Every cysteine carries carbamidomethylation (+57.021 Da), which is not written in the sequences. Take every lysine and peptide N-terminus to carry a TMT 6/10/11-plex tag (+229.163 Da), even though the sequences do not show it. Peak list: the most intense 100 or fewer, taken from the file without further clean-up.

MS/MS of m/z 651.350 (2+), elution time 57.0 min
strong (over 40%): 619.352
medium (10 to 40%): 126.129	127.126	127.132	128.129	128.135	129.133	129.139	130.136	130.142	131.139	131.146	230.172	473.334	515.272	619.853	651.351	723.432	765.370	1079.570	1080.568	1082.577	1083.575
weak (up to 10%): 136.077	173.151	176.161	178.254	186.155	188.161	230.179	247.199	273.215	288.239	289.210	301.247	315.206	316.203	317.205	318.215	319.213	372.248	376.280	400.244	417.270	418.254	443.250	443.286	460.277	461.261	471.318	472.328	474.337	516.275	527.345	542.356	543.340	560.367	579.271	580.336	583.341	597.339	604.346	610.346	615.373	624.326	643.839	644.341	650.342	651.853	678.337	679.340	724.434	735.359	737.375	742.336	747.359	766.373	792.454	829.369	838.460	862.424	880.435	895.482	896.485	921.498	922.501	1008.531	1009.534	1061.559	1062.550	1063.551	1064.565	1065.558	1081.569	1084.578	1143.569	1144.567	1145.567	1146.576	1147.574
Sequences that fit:
1. SM[Oxidation]DYSPK: confident, 99%
Modifications: oxidation on M2
Calculated mass: 1300.6739 Da
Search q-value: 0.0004
Source protein: Extracellular ligand-binding receptor (Dhaf_4926, B8G0I4)
Position in protein: 257-263
Precursor neutral mass: 1300.685 Da
Order taken from the database: none
Assigned peaks: y1 (376.28), y2 (473.33), y3 (560.37), y4 (723.43), y5 (838.46), b1 (317.21), b3 (579.27), b4 (742.34), b5 (829.37), y3-H2O (542.36), y3-NH3 (543.34), y6-CH4SO (921.50), b2-CH4SO (400.24), b3-CH4SO (515.27), b4-CH4SO (678.34), b5-CH4SO (765.37), b6-CH4SO (862.42), a1 (289.21), precursor-CH4SO++ (619.35), precursor++ (651.35), imm(Y) (136.08), tag ion (230.17), tag reporter (126.13), tag reporter (127.13), tag reporter (127.13), tag reporter (128.13), tag reporter (128.14), tag reporter (129.13), tag reporter (129.14), tag reporter (130.14), tag reporter (130.14), tag reporter (131.14), tag reporter (131.15), y2 isotope (474.34), b3-CH4SO isotope (516.28), precursor-CH4SO++ isotope (619.85), precursor++ isotope (651.85), b4-CH4SO isotope (679.34), y4 isotope (724.43), b5-CH4SO isotope (766.37), y6-CH4SO isotope (922.50)

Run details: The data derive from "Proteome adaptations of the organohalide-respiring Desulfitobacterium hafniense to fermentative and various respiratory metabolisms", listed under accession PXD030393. This sample is of Desulfitobacterium hafniense DCB-2 origin. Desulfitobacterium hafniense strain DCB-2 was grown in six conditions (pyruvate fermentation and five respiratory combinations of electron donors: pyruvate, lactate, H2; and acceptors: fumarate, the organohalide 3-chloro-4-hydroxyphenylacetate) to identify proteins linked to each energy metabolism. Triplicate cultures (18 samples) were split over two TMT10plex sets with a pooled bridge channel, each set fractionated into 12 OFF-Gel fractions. The peptides result from digestion with trypsin. Fragmentation: HCD; instrument: Orbitrap Fusion Lumos.